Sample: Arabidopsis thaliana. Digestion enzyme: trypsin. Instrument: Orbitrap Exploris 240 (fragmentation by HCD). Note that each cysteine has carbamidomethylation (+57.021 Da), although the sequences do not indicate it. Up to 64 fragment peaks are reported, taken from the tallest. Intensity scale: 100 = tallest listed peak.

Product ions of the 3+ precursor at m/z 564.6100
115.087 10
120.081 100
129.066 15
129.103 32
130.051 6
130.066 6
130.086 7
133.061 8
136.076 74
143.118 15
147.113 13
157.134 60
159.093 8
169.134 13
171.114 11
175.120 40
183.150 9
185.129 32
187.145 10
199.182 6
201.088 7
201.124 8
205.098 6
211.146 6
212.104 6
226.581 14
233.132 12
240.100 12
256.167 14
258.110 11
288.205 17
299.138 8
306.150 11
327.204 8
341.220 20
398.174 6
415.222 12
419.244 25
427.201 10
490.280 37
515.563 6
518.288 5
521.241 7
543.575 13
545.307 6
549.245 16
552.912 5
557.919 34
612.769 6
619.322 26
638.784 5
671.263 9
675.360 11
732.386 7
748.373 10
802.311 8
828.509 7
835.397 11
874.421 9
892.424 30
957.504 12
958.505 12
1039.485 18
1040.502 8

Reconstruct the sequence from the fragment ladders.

Precursor m/z 564.6100 at 3+ works out to 1690.808 Da neutral mass.

We read the y series from the C-terminus, starting from water plus a proton (19.018):
y1 175.120: +156.102 = R
y2 288.205: +113.085 = L/I
y3 419.244: +131.039 = M
y4 490.280: +71.036 = A
y5 619.322: +129.042 = E
y6 748.373: +129.051 = E
y7 835.397: +87.024 = S
y8 892.424: +57.027 = G
y9 1039.485: +147.061 = F
Subtract the last y ion from the whole peptide (MH+): 652.33 = residues not identified by this step

Reading the b ions from the N-terminus, with a proton (1.007) as the start:
b2 185.129: +184.122 = perhaps A + L/I (order unknown)
b3 256.167: +71.038 = A
b4 327.204: +71.037 = A

b 327.204 plus y 1039.485 differs from the neutral mass plus two protons by 326.13 = a gap consistent with Y + Y

That gives [184.122]AA[326.13]FGSEEAMLR; these steps do not settle the rest. L stands for leucine or isoleucine, which have the same mass.

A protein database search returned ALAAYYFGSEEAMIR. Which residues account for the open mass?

Gap 184.122 -> AL (184.121)
Gap 326.13 -> YY (326.127)
Whole peptide: calculated 1690.802 Da, measured 1690.808.

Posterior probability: 99%
Labelled peaks: y1 (175.12), y2 (288.21), y3 (419.24), y4 (490.28), y5 (619.32), y6 (748.37), y7 (835.40), y8 (892.42), y9 (1039.49), b2 (185.13), b3 (256.17), b4 (327.20), y8-18 (874.42), a2 (157.13), int(EA) (201.09), int(FG) (205.10), int(AYY) (398.17), imm F (120.08), imm Y (136.08)